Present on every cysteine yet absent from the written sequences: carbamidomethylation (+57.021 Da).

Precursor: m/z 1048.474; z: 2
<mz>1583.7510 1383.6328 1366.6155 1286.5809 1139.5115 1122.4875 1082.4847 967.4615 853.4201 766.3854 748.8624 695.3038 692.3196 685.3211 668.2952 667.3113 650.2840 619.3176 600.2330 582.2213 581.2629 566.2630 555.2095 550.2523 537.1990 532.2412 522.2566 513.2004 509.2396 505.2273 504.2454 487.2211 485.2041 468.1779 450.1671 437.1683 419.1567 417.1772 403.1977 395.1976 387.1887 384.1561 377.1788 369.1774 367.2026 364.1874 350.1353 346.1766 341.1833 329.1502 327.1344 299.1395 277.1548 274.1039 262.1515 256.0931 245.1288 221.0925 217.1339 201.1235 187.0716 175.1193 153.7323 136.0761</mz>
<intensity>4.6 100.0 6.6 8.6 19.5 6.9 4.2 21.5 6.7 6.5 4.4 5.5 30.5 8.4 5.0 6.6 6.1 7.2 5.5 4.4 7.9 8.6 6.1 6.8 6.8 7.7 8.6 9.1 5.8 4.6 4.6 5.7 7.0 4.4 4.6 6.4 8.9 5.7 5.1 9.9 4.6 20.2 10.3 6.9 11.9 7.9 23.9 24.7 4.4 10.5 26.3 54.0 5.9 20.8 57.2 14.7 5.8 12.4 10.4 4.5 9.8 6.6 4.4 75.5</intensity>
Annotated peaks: Imm-Y = 136.0761, y1 = 175.1193, internal GE = 187.0716, internal SL = 201.1235, internal PF-CO = 217.1339, internal YG = 221.0925, internal PF = 245.1288, internal GES-H2O = 256.0931, y2 = 262.1515, internal GES = 274.1039, a2 = 299.1395, b2 = 327.1344, internal YGE = 350.1353, y3 = 377.1788, b3 = 384.1561, internal GESL = 387.1887, internal PFGD = 417.1772, internal YGES = 437.1683, a4 = 485.2041, b4 = 513.2004, b5-H2O = 582.2213, b5 = 600.2330, y4 = 619.3176, y11^2+ = 692.3196, b6-H2O = 695.3038, y12^2+ = 748.8624, y5 = 766.3854, y6 = 853.4201, y7 = 967.4615, y8 = 1082.4847, y9-NH3 = 1122.4875, y9 = 1139.5115, y10 = 1286.5809, y11-NH3 = 1366.6155, y11 = 1383.6328, y13 = 1583.7510
ID: YYGESLPFGDNSFK(gg)DSR (99%)
PTMs: a diglycine remnant of ubiquitin on K14
Chemical formula: C93H130N24O32
Theoretical neutral mass: 2094.9283 Da
Matched intensity: 75%
Bond coverage: 15 of 16
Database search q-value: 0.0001
Source protein: Lysosomal Pro-X carboxypeptidase (PRCP, P42785)
Organism: Homo sapiens

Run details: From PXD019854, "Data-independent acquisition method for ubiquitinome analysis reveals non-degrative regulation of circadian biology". Sample: Homo sapiens. Sample details: strain: U2OS; material: cells; treatment: MG132 (proteasome inhibitor); dose: 10 µM; time: 4 h; medium: DMEM with 10% fetal bovine serum; extract: diGly (K-ε-GG) antibody enrichment; fraction: pool P2. Enzyme used for proteolysis: trypsin. Instrument: Q Exactive, HCD.